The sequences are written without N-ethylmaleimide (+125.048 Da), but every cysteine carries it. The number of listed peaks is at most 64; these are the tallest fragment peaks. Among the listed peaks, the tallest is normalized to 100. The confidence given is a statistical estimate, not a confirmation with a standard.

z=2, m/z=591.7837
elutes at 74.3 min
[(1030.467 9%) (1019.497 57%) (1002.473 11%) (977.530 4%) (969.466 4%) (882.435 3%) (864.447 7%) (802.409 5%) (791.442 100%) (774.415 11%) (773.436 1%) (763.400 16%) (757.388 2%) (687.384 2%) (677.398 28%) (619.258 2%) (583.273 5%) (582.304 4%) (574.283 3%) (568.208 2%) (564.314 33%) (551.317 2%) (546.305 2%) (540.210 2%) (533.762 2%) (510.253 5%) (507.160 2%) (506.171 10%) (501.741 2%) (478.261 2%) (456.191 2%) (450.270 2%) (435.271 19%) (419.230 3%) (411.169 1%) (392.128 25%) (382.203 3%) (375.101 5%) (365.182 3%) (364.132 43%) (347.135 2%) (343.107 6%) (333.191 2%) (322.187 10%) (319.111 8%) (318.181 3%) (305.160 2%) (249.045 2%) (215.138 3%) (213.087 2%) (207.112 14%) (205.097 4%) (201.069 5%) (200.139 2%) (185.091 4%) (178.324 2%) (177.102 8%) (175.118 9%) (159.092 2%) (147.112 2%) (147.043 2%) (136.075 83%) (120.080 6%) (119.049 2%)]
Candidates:
  YCNLELFR, probability 99%
Calculated mass: 1181.5539 Da; Error: -0.9 ppm; Share of listed intensity explained: 76%; Bond coverage: 7 of 7; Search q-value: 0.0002; Residues the ladder does not order: none
Peaks accounted for:
[(1030.467 9%) [?] (1019.497 57%) [y7] (1002.473 11%) [y7-NH3] (977.530 4%) [?] (969.466 4%) [?] (882.435 3%) [?] (864.447 7%) [?] (802.409 5%) [?] (791.442 100%) [y6] (774.415 11%) [y6-NH3] (773.436 1%) [y6-H2O] (763.400 16%) [?] (757.388 2%) [?] (687.384 2%) [?] (677.398 28%) [y5] (619.258 2%) [b4] (583.273 5%) [precursor-NH3^2] (582.304 4%) [?] (574.283 3%) [?] (568.208 2%) [?] (564.314 33%) [y4] (551.317 2%) [?] (546.305 2%) [y4-H2O] (540.210 2%) [?] (533.762 2%) [?] (510.253 5%) [y7^2] (507.160 2%) [?] (506.171 10%) [b3] (501.741 2%) [y7-NH3^2] (478.261 2%) [?] (456.191 2%) [int(CNL)] (450.270 2%) [?] (435.271 19%) [y3] (419.230 3%) [?] (411.169 1%) [?] (392.128 25%) [b2] (382.203 3%) [?] (375.101 5%) [?] (365.182 3%) [?] (364.132 43%) [a2] (347.135 2%) [?] (343.107 6%) [int(CN)] (333.191 2%) [?] (322.187 10%) [y2] (319.111 8%) [?] (318.181 3%) [?] (305.160 2%) [y2-NH3] (249.045 2%) [?] (215.138 3%) [?] (213.087 2%) [?] (207.112 14%) [?] (205.097 4%) [?] (201.069 5%) [?] (200.139 2%) [?] (185.091 4%) [?] (178.324 2%) [?] (177.102 8%) [?] (175.118 9%) [y1] (159.092 2%) [?] (147.112 2%) [?] (147.043 2%) [?] (136.075 83%) [immonium Y] (120.080 6%) [immonium F] (119.049 2%) [?]]

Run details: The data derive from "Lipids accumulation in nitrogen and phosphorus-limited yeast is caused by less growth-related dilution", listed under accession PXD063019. The study's record names Yarrowia lipolytica and Rhodotorula toruloides. Experimental condition: strain: IFO0880; material: cells; method: label-free data-dependent acquisition, Orbitrap Fusion Lumos. Proteins were cut into peptides with trypsin. Fragmentation technique: HCD.